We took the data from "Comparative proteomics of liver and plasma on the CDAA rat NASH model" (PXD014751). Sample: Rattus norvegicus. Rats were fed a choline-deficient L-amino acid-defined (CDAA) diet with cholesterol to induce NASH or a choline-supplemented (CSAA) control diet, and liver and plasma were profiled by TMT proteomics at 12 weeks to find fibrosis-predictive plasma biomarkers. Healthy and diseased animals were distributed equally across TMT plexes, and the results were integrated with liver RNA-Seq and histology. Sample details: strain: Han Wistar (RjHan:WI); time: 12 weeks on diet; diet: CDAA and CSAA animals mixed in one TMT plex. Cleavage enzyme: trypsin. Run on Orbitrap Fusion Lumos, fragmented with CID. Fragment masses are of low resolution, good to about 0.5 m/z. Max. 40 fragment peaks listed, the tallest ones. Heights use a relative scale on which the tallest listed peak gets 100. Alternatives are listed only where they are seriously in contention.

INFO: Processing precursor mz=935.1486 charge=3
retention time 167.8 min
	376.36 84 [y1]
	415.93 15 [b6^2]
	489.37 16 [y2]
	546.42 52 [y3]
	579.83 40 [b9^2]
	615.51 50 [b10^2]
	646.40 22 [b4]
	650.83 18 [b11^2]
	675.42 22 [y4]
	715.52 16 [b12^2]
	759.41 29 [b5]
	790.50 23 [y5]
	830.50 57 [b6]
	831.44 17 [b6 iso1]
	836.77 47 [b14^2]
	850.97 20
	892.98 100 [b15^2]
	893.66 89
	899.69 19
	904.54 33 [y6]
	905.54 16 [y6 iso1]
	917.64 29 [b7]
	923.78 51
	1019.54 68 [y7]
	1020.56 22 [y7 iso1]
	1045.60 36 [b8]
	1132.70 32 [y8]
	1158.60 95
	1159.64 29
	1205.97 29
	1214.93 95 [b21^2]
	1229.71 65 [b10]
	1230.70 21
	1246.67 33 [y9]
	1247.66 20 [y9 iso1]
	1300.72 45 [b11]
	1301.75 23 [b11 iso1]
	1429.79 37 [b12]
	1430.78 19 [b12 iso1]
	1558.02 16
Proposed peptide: [TMT6plex]-NC[Carbamidomethyl]AALASQIAAEQNLDNDEGLK[TMT6plex]
Match confidence: confident, 99%
Mods: a TMT 6/10/11-plex tag on the N-terminus, carbamidomethylation on C2 and a TMT 6/10/11-plex tag on K22; Formula: C111[13C]8H197N31[15N]2O42S; Precursor mass error: +0.6 ppm; Matched intensity: 76%; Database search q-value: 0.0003; Protein match: Programmed cell death 6-interacting protein (Pdcd6ip, Q9QZA2); Protein positions: 126-147; Taxon: Rattus norvegicus; Cleavage: one end was not made by the enzyme